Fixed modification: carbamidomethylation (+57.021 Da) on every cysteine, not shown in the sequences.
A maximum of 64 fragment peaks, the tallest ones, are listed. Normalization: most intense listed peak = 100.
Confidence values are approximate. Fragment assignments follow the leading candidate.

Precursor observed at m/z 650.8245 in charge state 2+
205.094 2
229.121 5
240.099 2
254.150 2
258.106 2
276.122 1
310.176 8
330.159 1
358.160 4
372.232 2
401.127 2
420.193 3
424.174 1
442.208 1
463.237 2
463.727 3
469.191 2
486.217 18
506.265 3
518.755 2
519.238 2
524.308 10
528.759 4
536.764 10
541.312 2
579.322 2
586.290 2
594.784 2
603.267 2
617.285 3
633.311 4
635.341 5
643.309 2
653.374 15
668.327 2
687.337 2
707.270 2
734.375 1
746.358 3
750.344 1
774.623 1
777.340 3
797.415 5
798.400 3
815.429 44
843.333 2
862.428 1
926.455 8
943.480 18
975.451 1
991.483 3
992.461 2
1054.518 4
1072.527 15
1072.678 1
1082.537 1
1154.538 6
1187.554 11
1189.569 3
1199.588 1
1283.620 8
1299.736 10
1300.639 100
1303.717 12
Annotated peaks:
mz,ion
229.12,b2
240.10,internal-EQ-H2O
258.11,internal-EQ
310.18,y2
358.16,b3
463.73,y6-NH3^2+
469.19,b4-NH3
486.22,b4
524.31,y3
536.76,y7^2+
635.34,y4-NH3
777.34,b6
798.40,y5-NH3
815.43,y5
926.46,y6-NH3
943.48,y6
991.48,b7
1054.52,y7-H2O
1072.53,y7
1154.54,b8
1187.55,y8
1300.64,prec
Likeliest peptide: LDEQYQK(+86.04)YK
Probability: 90%
Other contenders: none in contention
Mods: hydroxyisobutyrylation on K7
Chemical formula: C59H89N13O20
Calculated mass: 1299.6347 Da
Precursor error: -0.2 ppm
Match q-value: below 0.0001
Source protein: Prefoldin subunit 3 (Vbp1, P61759)
Protein's organism: Mus musculus
Observed mass: 1299.634 Da

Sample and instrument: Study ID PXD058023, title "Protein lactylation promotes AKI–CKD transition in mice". The sample analysed here came from Mus musculus. Recorded for this sample: material: kidney. The digest was prepared with trypsin. Acquisition instrument: timsTOF Pro. Peaks come from MaxQuant's processed lists, in which most multiply charged fragments are given as 1+.